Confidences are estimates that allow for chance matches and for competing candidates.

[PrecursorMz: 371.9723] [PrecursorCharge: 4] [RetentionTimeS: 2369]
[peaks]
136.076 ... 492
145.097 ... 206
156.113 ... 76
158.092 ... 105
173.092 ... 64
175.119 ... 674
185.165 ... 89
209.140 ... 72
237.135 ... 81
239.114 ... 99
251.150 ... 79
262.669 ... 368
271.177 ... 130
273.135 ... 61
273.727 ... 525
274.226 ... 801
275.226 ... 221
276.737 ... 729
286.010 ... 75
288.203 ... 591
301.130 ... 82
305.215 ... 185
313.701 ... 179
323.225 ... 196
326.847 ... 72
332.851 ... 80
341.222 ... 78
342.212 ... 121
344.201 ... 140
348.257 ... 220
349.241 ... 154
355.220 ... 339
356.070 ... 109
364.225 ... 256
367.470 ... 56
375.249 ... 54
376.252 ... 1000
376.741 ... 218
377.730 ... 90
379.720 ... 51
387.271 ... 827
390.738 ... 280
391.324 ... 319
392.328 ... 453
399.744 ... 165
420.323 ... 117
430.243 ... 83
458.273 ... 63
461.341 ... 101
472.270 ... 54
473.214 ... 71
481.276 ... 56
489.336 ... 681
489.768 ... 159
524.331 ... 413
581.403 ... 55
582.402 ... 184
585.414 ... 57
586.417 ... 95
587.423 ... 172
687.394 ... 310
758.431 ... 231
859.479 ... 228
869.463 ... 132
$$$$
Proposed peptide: [TMTpro]-ALHTAYHVLR (almost certain, 99%)
PTMs: a TMTpro tag on the N-terminus; Calculated mass: 1483.8584 Da; Error: +1.1 ppm; Bonds covered: 9 of 9; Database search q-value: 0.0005; Taxon: Mus musculus; Measured neutral mass: 1483.860 Da; Residues whose order the peaks leave open: none
Matched peaks:
m/z 136.08: imm(Y)
m/z 145.10: TA-CO internal
m/z 158.09: y1-NH3
m/z 173.09: TA internal
m/z 175.12: y1
m/z 209.14: HV-CO internal
m/z 237.14: HV internal
m/z 239.11: HT internal
m/z 251.15: LH internal
m/z 262.67: y4++
m/z 271.18: y2-NH3
m/z 273.14: YH-CO internal
m/z 288.20: y2
m/z 301.13: YH internal
m/z 305.22: tag ion
m/z 313.70: b3++
m/z 332.85: y8+++
m/z 344.20: y5++
m/z 348.26: a1
m/z 355.22: b4-H2O++
m/z 364.23: b4++
m/z 367.47: precursor-H2O++++
m/z 376.25: b1
m/z 379.72: y6++
m/z 387.27: y3
m/z 390.74: b5-H2O++
m/z 399.74: b5++
m/z 430.24: y7++
m/z 461.34: a2
m/z 472.27: b6-H2O++
m/z 473.21: HTAY internal
m/z 481.28: b6++
m/z 489.34: b2
m/z 489.77: y8-H2O++
m/z 524.33: y4
m/z 687.39: y5
m/z 758.43: y6
m/z 859.48: y7

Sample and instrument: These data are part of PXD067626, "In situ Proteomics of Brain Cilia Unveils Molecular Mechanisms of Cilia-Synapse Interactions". Sample: Mus musculus. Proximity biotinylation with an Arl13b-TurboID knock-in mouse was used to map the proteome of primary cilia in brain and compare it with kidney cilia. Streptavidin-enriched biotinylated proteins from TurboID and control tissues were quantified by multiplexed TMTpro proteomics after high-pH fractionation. Sample conditions: extract: streptavidin-enriched biotinylated proteins; fraction: fraction 10. The sample was digested using trypsin. Fragment ions were generated by HCD.